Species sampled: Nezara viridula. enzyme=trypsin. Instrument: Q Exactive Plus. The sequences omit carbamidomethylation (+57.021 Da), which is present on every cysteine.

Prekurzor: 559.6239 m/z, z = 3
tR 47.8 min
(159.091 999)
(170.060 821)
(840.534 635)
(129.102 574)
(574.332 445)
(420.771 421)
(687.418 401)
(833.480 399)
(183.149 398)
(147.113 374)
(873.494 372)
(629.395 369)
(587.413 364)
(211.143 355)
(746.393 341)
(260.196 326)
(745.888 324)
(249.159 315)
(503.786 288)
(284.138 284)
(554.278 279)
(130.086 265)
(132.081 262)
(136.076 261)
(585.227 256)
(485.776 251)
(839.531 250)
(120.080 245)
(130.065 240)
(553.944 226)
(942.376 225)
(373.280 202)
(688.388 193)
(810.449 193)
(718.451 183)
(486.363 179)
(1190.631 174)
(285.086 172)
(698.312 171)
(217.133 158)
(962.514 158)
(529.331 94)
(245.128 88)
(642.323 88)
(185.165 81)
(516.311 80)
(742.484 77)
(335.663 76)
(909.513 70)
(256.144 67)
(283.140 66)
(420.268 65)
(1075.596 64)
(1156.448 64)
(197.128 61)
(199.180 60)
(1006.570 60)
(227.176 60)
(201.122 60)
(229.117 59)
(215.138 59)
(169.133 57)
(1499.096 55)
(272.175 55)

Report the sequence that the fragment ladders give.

The precursor ion at m/z 559.6239 carries charge 3+, so its neutral mass is 1675.850 Da.

y series, reading in from the C-terminus, initial value water plus a proton (19.018):
y1 147.113: +128.095 = K
y2 260.196: +113.083 = L/I
y3 373.280: +113.084 = L/I
y4 486.363: +113.083 = L/I
y5 587.413: +101.050 = T
y6 718.451: +131.038 = M
y7 833.480: +115.029 = D
y8 962.514: +129.034 = E
y9 1075.596: +113.082 = L/I
y10 1190.631: +115.035 = D
From the last y ion to the intact peptide (MH+): 486.23 = a gap of unknown composition

The steps fix [486.23]DLEDMTLLLK, where a mass stands for residues that they leave open. Each L may be isoleucine.

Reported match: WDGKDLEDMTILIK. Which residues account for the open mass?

Gap 486.23 -> WDGK (486.223)
Peptide mass: 1675.849 Da (calculated).

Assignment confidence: 99%
Peak labels: 147.113 is y1; 260.196 is y2; 373.280 is y3; 486.363 is y4; 587.413 is y5; 718.451 is y6; 833.480 is y7; 962.514 is y8; 1075.596 is y9; 1190.631 is y10; 745.888 is y13^2+; 129.102 is y1-H2O; 130.086 is y1-NH3; 585.227 is b5-NH3; 698.312 is b6-NH3; 942.376 is b8-NH3; 553.944 is prec-NH3^3+; 159.091 is imm(W); 554.278 is prec-NH3^3+ iso1; 746.393 is y13^2+ iso1
Probably co-isolated: LYPILVELR (2+), giving 516.311 is y4; 629.395 is y5; 742.484 is y6; 839.531 is y7